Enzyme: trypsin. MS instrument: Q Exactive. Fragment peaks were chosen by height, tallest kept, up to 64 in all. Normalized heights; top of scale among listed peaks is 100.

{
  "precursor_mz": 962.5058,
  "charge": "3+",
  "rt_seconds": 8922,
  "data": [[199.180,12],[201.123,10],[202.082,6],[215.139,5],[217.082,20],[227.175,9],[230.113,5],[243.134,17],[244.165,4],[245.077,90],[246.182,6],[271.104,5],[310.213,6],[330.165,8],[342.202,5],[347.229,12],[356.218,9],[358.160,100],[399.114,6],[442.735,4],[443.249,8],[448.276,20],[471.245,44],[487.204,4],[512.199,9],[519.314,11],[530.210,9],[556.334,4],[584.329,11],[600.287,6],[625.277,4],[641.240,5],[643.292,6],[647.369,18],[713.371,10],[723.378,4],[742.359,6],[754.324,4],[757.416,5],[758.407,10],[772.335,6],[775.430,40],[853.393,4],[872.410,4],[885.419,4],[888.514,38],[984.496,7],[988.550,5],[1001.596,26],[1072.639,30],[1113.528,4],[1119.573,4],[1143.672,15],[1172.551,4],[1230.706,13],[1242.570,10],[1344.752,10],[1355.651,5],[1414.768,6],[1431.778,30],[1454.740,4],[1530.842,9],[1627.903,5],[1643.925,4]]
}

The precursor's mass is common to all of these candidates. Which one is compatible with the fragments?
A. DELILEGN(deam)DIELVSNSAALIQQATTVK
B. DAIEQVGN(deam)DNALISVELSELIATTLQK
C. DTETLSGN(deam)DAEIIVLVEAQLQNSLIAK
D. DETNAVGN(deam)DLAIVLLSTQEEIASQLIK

Final answer: A, DELILEGN(deam)DIELVSNSAALIQQATTVK.

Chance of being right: 98%
Fragment ions: 199.180 int(LI-28), 201.123 int(TV), 202.082 int(SN), 215.139 int(EL-28), 217.082 a2, 227.175 int(LI), 230.113 int(SAA), 243.134 int(EL), 245.077 b2, 246.182 y2, 330.165 a3, 342.202 int(ELV), 347.229 y3, 356.218 int(ELI), 358.160 b3, 443.249 a4, 448.276 y4, 471.245 b4, 519.314 y5, 556.334 a5, 584.329 b5, 647.369 y6, 713.371 b6, 757.416 y7-18, 758.407 y7-17, 775.430 y7, 885.419 b8, 888.514 y8, 1001.596 y9, 1072.639 y10, 1113.528 b10, 1143.672 y11, 1230.706 y12, 1242.570 b11, 1344.752 y13, 1355.651 b12, 1431.778 y14, 1530.842 y15, 1643.925 y16